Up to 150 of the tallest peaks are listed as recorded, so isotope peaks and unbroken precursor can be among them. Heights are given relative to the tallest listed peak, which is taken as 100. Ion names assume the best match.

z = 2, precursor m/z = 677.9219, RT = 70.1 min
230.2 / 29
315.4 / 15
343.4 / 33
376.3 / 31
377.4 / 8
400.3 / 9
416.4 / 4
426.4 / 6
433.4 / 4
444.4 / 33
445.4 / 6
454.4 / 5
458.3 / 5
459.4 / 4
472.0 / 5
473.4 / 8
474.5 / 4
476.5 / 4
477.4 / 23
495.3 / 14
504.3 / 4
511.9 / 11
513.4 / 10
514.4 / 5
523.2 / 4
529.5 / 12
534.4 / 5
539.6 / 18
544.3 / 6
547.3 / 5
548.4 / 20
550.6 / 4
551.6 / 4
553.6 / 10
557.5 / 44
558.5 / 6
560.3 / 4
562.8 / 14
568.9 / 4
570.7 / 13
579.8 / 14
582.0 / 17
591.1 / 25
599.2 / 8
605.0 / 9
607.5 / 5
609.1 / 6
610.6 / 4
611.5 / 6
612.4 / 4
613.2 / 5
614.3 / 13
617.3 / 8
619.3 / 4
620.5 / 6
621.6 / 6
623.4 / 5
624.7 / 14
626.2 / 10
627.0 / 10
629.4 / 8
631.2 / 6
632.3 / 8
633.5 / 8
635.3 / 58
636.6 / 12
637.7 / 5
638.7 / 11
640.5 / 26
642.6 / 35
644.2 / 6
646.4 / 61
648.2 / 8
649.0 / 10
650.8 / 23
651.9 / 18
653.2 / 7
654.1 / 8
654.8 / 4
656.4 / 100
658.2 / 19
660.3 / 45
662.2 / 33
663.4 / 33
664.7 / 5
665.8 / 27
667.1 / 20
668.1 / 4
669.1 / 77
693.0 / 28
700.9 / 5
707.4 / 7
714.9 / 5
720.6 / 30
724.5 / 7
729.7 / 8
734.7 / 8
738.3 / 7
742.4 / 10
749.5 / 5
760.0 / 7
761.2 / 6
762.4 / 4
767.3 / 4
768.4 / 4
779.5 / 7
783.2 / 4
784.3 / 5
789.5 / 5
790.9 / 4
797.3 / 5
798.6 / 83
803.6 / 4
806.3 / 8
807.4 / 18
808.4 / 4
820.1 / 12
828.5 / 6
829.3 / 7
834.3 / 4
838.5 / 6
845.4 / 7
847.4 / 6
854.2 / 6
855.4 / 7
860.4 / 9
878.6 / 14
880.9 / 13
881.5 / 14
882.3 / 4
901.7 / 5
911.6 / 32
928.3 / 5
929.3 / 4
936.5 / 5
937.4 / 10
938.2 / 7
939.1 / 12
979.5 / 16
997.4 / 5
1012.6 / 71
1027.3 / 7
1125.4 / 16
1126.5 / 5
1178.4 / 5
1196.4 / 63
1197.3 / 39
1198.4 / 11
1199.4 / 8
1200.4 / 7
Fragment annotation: 798.6 y5, 669.1 parent-H2O^2, 1012.6 y7, 635.3 y4, 557.5 b3, 444.4 b2, 343.4 b1, 911.6 y6, 376.3 y1, 720.6 b4, 477.4 y2, 548.4 y3, 979.5 b7, 315.4 a1, 878.6 b6, 529.5 a3, 377.4 y1 iso1, 426.4 b2-H2O, 558.5 b3 iso1, 445.4 b2 iso1, 416.4 a2
Peptide call: (tmt)-LTIYSATK(tmt)
Certainty: 0.99
Other contenders: none found
Mods: a TMT 6/10/11-plex tag on the N-terminus and a TMT 6/10/11-plex tag on K8; Elemental formula: C57[13C]8H109N11[15N]2O17; Monoisotopic mass: 1353.8273 Da; Intensity explained: 30%; Backbone bonds with an ion: 7 of 7; Taxon: Homo sapiens; Peptide ends: one end was not made by the enzyme; Order not fixed by the main ion series: none

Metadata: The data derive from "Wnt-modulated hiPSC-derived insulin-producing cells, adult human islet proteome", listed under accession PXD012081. Sampled organism(s): Homo sapiens. The sample: run type: fraction series; material: hiPSC-derived pancreatic endocrine cells and adult pancreatic islets (mixed in TMT pool); extract: basic pH reversed-phase peptide fraction. Digestion enzyme: trypsin. The spectra come from Orbitrap Fusion, and fragmentation was by CID. Fragments were measured at unit resolution, so match them within 0.5 m/z.